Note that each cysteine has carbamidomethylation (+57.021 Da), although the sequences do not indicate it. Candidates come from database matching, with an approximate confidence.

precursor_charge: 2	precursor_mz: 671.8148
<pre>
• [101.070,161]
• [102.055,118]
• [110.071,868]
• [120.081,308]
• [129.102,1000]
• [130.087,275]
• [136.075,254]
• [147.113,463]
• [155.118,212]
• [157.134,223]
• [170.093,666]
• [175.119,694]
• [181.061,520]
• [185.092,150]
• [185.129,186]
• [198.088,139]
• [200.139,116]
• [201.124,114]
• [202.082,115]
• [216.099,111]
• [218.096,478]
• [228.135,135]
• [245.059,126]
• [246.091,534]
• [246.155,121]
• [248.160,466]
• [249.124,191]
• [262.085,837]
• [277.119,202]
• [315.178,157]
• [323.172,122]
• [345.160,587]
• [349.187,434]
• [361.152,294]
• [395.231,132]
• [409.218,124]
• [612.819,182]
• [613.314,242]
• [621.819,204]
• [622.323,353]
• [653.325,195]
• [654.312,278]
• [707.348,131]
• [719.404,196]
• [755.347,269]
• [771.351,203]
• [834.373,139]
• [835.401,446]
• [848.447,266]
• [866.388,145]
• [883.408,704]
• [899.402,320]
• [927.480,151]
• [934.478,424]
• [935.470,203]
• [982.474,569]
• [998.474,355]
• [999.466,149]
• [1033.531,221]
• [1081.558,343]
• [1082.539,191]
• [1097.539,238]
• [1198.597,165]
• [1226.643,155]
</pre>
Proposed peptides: {"NM[+15.9949]VVQTNMYAR": "almost certain, 99%"}
PTMs: oxidation on M2; Bonds covered: 7 of 10; Taxon: Mus musculus; Neutral mass: 1341.615 Da
Matched peaks:
<pre>
• [101.070,161] [immonium Q]
• [102.055,118] [none]
• [110.071,868] [none]
• [120.081,308] [none]
• [129.102,1000] [none]
• [130.087,275] [none]
• [136.075,254] [immonium Y]
• [147.113,463] [none]
• [155.118,212] [none]
• [157.134,223] [none]
• [170.093,666] [none]
• [175.119,694] [y1]
• [181.061,520] [none]
• [185.092,150] [none]
• [185.129,186] [none]
• [198.088,139] [b2-CH4SO]
• [200.139,116] [none]
• [201.124,114] [none]
• [202.082,115] [none]
• [216.099,111] [none]
• [218.096,478] [none]
• [228.135,135] [none]
• [245.059,126] [b2-NH3]
• [246.091,534] [none]
• [246.155,121] [y2]
• [248.160,466] [none]
• [249.124,191] [none]
• [262.085,837] [b2]
• [277.119,202] [none]
• [315.178,157] [none]
• [323.172,122] [none]
• [345.160,587] [none]
• [349.187,434] [none]
• [361.152,294] [b3]
• [395.231,132] [none]
• [409.218,124] [y3]
• [612.819,182] [none]
• [613.314,242] [none]
• [621.819,204] [none]
• [622.323,353] [none]
• [653.325,195] [none]
• [654.312,278] [none]
• [707.348,131] [none]
• [719.404,196] [none]
• [755.347,269] [y6]
• [771.351,203] [none]
• [834.373,139] [none]
• [835.401,446] [none]
• [848.447,266] [none]
• [866.388,145] [y7-NH3]
• [883.408,704] [y7]
• [899.402,320] [none]
• [927.480,151] [none]
• [934.478,424] [none]
• [935.470,203] [none]
• [982.474,569] [y8]
• [998.474,355] [none]
• [999.466,149] [none]
• [1033.531,221] [none]
• [1081.558,343] [none]
• [1082.539,191] [none]
• [1097.539,238] [none]
• [1198.597,165] [none]
• [1226.643,155] [none]
</pre>

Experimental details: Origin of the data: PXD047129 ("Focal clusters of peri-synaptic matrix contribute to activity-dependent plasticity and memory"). Taxon: Mus musculus. Proteolysis: trypsin. Data acquired on Q Exactive HF.